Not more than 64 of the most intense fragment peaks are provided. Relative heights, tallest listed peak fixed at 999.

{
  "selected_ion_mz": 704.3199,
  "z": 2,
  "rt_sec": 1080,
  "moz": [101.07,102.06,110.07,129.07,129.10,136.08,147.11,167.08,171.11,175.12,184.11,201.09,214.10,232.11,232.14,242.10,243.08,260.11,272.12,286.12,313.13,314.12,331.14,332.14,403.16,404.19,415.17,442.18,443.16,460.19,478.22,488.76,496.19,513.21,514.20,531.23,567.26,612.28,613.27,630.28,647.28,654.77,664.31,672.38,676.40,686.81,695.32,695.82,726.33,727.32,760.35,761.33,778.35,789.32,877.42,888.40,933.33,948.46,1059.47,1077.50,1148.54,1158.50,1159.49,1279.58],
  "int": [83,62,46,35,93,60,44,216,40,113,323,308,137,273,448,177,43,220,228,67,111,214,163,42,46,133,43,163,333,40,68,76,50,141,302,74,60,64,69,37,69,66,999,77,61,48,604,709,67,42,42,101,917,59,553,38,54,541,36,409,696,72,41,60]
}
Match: QMAEAVNPYGDGR
Chance of being right: 99%
Mods: none
Fragment matches: 101.07 a1+ | 102.06 imm E | 136.08 imm Y | 171.11 int(AV) | 175.12 y1+ | 201.09 int(AE) | 232.11 a2+ | 232.14 y2+ | 242.10 b2-H2O+ | 243.08 b2-NH3+ | 260.11 b2+ | 272.12 int(AEA) | 313.13 b3-H2O+ | 314.12 b3-NH3+ | 331.14 b3+ | 403.16 int(MAEA) | 404.19 y4+ | 442.18 b4-H2O+ | 443.16 b4-NH3+ | 460.19 b4+ | 513.21 b5-H2O+ | 514.20 b5-NH3+ | 531.23 b5+ | 567.26 y5+ | 612.28 b6-H2O+ | 613.27 b6-NH3+ | 647.28 y6-NH3+ | 664.31 y6+ | 695.32 p-H2O++ | 695.82 p-NH3++ | 726.33 b7-H2O+ | 727.32 b7-NH3+ | 760.35 y7-H2O+ | 761.33 y7-NH3+ | 778.35 y7+ | 877.42 y8+ | 948.46 y9+ | 1077.50 y10+ | 1148.54 y11+ | 1158.50 b11-H2O+ | 1159.49 b11-NH3+ | 1279.58 y12+

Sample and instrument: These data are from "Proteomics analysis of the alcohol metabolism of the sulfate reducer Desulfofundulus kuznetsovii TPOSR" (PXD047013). Derived from Desulfofundulus sp. TPOSR. Conditions of this sample: strain: TPOSR (DSM 110707); genome: GCF_011393055.1; material: cells; treatment: lactate (20 mM) as electron donor; time: mid-exponential phase. Enzyme: trypsin. Data were collected with HCD fragmentation on Orbitrap Exploris 480.